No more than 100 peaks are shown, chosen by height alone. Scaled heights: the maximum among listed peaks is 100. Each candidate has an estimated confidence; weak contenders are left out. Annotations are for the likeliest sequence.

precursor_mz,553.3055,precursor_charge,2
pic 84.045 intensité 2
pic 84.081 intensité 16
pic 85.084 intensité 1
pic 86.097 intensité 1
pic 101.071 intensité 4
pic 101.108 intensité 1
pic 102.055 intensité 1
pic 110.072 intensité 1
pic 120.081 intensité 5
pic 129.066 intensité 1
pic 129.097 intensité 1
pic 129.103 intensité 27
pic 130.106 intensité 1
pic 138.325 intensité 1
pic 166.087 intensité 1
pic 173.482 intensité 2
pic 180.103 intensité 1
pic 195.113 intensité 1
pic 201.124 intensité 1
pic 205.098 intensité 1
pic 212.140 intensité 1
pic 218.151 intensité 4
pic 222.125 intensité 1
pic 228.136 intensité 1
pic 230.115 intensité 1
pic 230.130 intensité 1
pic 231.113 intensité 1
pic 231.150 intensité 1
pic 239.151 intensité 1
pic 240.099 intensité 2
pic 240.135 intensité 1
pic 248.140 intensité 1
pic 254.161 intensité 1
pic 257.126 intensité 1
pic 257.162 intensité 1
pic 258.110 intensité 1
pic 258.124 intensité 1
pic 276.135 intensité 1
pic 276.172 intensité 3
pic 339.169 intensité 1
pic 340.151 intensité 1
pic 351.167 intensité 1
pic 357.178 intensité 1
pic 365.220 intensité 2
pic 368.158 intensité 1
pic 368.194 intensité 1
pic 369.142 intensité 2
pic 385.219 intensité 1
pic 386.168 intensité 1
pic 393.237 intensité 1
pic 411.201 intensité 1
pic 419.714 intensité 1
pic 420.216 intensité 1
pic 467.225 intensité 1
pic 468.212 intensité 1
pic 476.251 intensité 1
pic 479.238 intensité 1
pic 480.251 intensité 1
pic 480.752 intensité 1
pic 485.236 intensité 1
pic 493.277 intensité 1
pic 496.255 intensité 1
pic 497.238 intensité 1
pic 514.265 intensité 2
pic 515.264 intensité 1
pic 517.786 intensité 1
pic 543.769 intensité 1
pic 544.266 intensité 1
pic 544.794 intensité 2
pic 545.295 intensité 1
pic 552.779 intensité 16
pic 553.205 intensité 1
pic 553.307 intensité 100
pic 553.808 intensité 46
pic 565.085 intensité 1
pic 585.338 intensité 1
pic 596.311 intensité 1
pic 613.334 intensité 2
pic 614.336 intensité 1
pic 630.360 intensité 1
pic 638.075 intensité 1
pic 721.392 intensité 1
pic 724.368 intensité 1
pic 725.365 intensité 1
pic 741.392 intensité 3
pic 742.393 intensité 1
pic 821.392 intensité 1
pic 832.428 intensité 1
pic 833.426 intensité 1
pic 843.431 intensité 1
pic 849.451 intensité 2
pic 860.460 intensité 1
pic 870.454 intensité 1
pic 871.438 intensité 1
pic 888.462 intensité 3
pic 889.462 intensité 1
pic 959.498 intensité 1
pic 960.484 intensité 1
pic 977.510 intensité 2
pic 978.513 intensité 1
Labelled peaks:
- 84.045: imm(E-H2O)
- 84.081: imm(K-NH3)
- 85.084: imm(K-NH3) iso1
- 101.071: imm(Q)
- 101.108: a1
- 102.055: imm(E)
- 120.081: imm(F)
- 201.124: y2-NH3
- 218.151: y2
- 239.151: b2-H2O
- 240.135: b2-NH3
- 257.162: b2
- 339.169: internal QEV-H2O
- 357.178: internal QEV
- 365.220: y3
- 368.158: internal QQE-H2O
- 368.194: b3-NH3
- 385.219: b3
- 386.168: internal QQE
- 476.251: y4-NH3
- 480.251: y8-H2O^2
- 480.752: y8-H2O^2 iso1
- 485.236: internal QQEV
- 493.277: y4
- 496.255: b4-H2O
- 497.238: b4-NH3
- 514.265: b4
- 515.264: b4 iso1
- 544.794: p-NH3^2
- 545.295: p-NH3^2 iso1
- 553.307: p^2
- 553.808: p^2 iso1
- 585.338: a5
- 596.311: b5-NH3
- 613.334: b5
- 614.336: b5 iso1
- 721.392: y6
- 724.368: b6-NH3
- 725.365: b6-NH3 iso1
- 741.392: b6
- 742.393: b6 iso1
- 832.428: y7-NH3
- 833.426: y7-NH3 iso1
- 849.451: y7
- 870.454: b7-H2O
- 871.438: b7-NH3
- 888.462: b7
- 889.462: b7 iso1
- 959.498: y8-H2O
- 960.484: y8-NH3
- 977.510: y8
- 978.513: y8 iso1
Rank 1: KQQEVQFKA, high, 99%
Chemical formula: C49H80N14O15
Bonds covered: 7 of 8
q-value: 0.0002
From protein: Calcium-binding and coiled-coil domain-containing protein 2 (CALCOCO2, Q13137)
Location: 87-95
Order not shown by the fragments: K8-A9

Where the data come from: The specimen is from Homo sapiens. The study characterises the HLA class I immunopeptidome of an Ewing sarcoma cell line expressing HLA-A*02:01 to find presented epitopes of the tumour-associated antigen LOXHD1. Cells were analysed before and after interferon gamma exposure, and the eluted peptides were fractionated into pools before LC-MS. Sample conditions: run type: fraction series; strain: SK-N-MC expressing HLA-A*02:01; material: cells; health: Ewing sarcoma; treatment: interferon gamma; dose: 100 IU/mL; time: 24 h; extract: HLA class I peptides (bb7.2 immunoprecipitation); fraction: 2. Sample preparation did not include digestion with a protease. Tandem mass spectra were obtained on Orbitrap Fusion by means of HCD fragmentation.